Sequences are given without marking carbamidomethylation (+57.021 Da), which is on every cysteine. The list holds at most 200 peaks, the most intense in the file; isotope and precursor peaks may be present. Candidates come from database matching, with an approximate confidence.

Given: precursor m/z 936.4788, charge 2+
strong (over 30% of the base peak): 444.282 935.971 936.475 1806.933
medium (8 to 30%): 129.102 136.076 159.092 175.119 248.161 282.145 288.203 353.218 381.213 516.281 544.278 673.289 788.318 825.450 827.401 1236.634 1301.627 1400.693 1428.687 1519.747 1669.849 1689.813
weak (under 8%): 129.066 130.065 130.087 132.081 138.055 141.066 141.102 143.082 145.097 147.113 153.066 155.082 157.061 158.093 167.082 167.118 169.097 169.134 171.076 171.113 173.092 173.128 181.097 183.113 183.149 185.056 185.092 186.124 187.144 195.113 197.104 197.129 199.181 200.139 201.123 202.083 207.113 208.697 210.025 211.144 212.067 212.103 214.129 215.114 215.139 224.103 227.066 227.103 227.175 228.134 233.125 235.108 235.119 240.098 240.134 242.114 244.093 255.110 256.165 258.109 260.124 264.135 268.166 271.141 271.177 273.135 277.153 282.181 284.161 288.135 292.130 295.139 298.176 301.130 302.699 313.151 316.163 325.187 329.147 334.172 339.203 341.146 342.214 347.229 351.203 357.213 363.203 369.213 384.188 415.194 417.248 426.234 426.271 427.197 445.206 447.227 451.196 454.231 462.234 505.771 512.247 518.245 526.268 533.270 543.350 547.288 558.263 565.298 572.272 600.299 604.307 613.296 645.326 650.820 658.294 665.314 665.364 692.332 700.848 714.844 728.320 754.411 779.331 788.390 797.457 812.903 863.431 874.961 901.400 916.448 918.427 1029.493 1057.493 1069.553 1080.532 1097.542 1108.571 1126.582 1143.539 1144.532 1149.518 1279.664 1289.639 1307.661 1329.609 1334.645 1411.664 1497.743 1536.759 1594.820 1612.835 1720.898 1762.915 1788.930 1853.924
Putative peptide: GRGSAEDDLKNWVPVTK - highly likely, 90%
Molecular formula: C81H130N24O27 | Calculated monoisotopic mass: 1870.9537 Da | Precursor error: -5.7 ppm | Explained intensity: 26% | Protein match: Small ribosomal subunit protein uS5 (PF3D7_1447000, Q8IL02)
Peak labels: y1-H2O 129.10; y1-NH3 130.09; y1 147.11; immonium W 159.09; b2-NH3 197.10; b2 214.13; y2 248.16; PVT internal 298.18; y3 347.23; DLK internal 357.21; y4-H2O 426.27; y4 444.28; y5 543.35; b6 558.26; b11^2 572.27; b12^2 665.31; b7 673.29; b13^2 714.84; b8 788.32; b15^2 812.90; b16^2 863.43; b9 901.40; b10 1029.49; b11 1143.54; a12 1301.63; b12 1329.61; a13 1400.69; b13-NH3 1411.66; b13 1428.69

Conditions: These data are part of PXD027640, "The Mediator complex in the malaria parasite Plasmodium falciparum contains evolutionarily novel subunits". Material from Plasmodium falciparum 3D7 was analysed. Sample details: strain: 3D7; genotype: PfMed31 HA-tagged; treatment: bait: PfMed31-HA. The sample was digested using trypsin. Measurements were performed with Q Exactive as the instrument.